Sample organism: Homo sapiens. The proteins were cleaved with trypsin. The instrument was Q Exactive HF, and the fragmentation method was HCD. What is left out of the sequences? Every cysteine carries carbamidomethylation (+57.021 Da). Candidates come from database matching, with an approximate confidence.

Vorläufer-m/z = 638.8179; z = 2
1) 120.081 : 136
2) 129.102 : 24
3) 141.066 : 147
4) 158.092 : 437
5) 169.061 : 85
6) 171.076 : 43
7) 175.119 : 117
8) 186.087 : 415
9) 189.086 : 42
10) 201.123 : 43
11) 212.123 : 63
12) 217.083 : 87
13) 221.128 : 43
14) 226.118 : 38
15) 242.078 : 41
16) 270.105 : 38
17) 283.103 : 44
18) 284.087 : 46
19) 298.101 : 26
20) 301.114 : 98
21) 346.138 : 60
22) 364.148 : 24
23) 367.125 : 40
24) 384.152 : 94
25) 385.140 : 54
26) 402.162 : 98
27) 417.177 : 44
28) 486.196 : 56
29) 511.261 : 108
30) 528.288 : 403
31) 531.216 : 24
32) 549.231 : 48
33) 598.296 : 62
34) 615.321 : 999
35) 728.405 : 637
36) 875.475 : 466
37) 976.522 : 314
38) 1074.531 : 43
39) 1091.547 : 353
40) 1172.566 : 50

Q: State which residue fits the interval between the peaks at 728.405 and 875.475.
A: It works out to 147.070, which fits phenylalanine (F) (residue mass 147.068).

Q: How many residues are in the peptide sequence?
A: Its length is 11 residues.

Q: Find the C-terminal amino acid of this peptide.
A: Arginine (R)

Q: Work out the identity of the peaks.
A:
175.12: y1 +R
528.29: y4 +PQQ
615.32: y5 +S
728.41: y6 +I
875.48: y7 +F
976.52: y8 +T
1091.55: y9 +N[Deamidated]
186.09: b2 +NA
301.11: b3 +N[Deamidated]
402.16: b4 +T
549.23: b5 +F
511.26: y4-NH3
598.30: y5-NH3
1074.53: y9-NH3
169.06: b2-NH3
283.10: b3-H2O
284.09: b3-NH3
384.15: b4-H2O
385.14: b4-NH3
531.22: b5-H2O
158.09: a2
189.09: int. N[Deamidated]T-CO
201.12: int. IS
217.08: int. N[Deamidated]T
226.12: int. PQ
346.14: int. N[Deamidated]TF-H2O
364.15: int. N[Deamidated]TF
120.08: imm. F

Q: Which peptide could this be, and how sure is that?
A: NAN[Deamidated]TFISPQQR
How sure: very strong

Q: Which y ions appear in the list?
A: y1, y4, y5, y6, y7, y8 and y9.

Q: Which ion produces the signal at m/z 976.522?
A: m/z 976.522 = y8; the last 8 residues (TFISPQQR), charge 1+.

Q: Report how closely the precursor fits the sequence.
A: The expected m/z is 638.8177, making the error +0.4 ppm.